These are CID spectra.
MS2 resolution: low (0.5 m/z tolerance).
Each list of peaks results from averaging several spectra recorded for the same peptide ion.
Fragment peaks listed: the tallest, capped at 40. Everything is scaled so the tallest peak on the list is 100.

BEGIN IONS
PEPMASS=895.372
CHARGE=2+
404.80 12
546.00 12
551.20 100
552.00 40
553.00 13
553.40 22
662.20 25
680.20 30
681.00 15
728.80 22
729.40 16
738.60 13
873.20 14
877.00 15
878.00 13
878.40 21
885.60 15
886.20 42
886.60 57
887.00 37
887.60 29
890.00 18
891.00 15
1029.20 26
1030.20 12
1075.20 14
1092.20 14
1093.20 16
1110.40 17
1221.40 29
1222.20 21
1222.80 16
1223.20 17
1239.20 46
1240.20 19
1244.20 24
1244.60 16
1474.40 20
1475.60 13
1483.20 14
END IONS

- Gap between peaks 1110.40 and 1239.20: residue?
  Here the gap is 128.80, a match for glutamate (E) with its residue mass of 129.04.

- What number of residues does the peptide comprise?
  14 residues long.

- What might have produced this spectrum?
  WETESQEGYEPFC(+57.02)K
Assignment confidence: confident, 99%
Competing matches: none in contention

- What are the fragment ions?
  {"y4": 551.20, "y5 +E": 680.20, "y8 +EGY": 1029.20, "y10 +SQ": 1244.20, "y12 +TE": 1474.40, "b4": 546.00, "b7 +SQE": 890.00, "b9 +GY": 1110.40, "b10 +E": 1239.20, "b12 +PF": 1483.20, "y5-H2O": 662.20, "y12-H2O++": 728.80, "b7-NH3": 873.20, "b9-H2O": 1092.20, "b9-NH3": 1093.20, "b10-H2O": 1221.40, "precursor-H2O++": 886.60, "y8 iso1": 1030.20, "b10 iso1": 1240.20, "y12 iso1": 1475.60}

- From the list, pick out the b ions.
  b4, b7, b9, b10 and b12.

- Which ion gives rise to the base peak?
  m/z 551.20 represents y4, namely the last 4 residues (PFCK), charge 1+.